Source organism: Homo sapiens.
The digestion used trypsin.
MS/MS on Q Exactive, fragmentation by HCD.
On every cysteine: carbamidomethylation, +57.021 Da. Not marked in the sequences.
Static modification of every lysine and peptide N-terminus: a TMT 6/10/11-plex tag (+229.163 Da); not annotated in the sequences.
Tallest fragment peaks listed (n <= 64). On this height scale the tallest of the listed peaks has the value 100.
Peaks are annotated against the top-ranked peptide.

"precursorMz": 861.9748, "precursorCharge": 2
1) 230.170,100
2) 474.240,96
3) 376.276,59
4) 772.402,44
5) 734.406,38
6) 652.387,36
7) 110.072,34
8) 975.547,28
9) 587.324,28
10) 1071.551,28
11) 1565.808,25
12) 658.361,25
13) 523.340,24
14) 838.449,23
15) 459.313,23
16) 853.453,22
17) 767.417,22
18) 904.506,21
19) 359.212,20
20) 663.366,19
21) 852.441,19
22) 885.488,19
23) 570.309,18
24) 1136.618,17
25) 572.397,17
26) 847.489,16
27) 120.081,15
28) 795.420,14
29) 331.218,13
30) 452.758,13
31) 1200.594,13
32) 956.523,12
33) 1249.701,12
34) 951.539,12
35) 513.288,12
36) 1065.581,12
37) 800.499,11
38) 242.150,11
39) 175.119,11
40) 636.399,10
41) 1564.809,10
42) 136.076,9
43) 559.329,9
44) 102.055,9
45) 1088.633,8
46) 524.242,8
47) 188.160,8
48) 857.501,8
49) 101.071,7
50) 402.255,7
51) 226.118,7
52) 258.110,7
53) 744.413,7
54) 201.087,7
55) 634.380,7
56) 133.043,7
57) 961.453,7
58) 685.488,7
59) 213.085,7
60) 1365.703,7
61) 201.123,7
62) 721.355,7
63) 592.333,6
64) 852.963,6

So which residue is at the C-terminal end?
K (lysine).

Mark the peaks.
y1 376.276
y2 523.340
y3 652.387
y4 767.417
y5 838.449
y6 951.539
y7 1065.581
y8 1136.618
y9 1249.701
b1 359.212
b2 474.240
b3 587.324
b4 658.361
b5 772.402
b6 885.488
b7 956.523
b8 1071.551
b9 1200.594
y3-H2O 634.380
a1 331.218
a3 559.329
a5 744.413
prec-H2O++ 852.963
prec-NH3++ 853.453
imm. E 102.055
imm. F 120.081
intact tag 230.170

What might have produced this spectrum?
EDIANLADEFK
Conf.: 90%

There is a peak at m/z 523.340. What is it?
That peak, m/z 523.340, is y2: the last 2 residues (FK), charge 1+.

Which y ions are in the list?
y1, y2, y3, y4, y5, y6, y7, y8 and y9.

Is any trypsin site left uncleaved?
None present.